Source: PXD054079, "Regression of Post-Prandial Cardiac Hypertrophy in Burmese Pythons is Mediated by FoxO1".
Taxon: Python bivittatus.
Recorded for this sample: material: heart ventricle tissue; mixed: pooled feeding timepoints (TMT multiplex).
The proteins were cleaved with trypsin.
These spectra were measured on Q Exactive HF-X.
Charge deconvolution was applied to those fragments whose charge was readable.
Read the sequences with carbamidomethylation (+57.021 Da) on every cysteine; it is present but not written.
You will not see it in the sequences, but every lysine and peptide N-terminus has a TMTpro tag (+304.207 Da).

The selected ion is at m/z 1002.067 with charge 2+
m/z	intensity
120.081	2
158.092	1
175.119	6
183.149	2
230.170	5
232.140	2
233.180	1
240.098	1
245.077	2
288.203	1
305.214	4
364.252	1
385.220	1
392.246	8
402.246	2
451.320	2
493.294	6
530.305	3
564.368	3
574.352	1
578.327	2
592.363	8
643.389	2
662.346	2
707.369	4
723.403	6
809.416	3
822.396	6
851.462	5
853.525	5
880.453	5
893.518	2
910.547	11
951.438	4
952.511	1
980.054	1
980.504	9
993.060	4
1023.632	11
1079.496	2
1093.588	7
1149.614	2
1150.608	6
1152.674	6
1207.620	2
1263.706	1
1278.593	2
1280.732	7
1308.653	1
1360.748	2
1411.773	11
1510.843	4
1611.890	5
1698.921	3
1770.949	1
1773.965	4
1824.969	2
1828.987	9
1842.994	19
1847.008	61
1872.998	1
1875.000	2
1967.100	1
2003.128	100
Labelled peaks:
mz,ion
158.092,y1-NH3
175.119,y1
288.203,y2
305.214,whole tag
364.252,a1
385.220,y3-NH3
392.246,b1
402.246,y3
493.294,b2
530.305,y4
564.368,a3
574.352,b3-H2O
592.363,b3
643.389,y5
723.403,b4
851.462,b5
853.525,y7
893.518,y8-NH3
910.547,y8
952.511,a6
980.504,b6
993.060,precursor-H2O++
1023.632,y9
1093.588,b7
1150.608,b8
1152.674,y10
1263.706,y11-NH3
1280.732,y11
1360.748,b10
1411.773,y12
1510.843,y13
1611.890,y14
1698.921,b13-NH3
2003.128,precursor
Best candidate: STVMQELGPLLQNLR
Confidence: almost certain
Mods: only the fixed ones | Molecular formula: C81[13C]7H152N22[15N]2O26S | Calculated mass: 2002.1206 Da | Intensity explained: 62% | Bond coverage: 13 of 14 | Source protein: Plasmalemma vesicle-associated protein (PLVAP, A0A9F2R7M7) | Protein's organism: Python bivittatus | Stretches of unproven order: P9-L10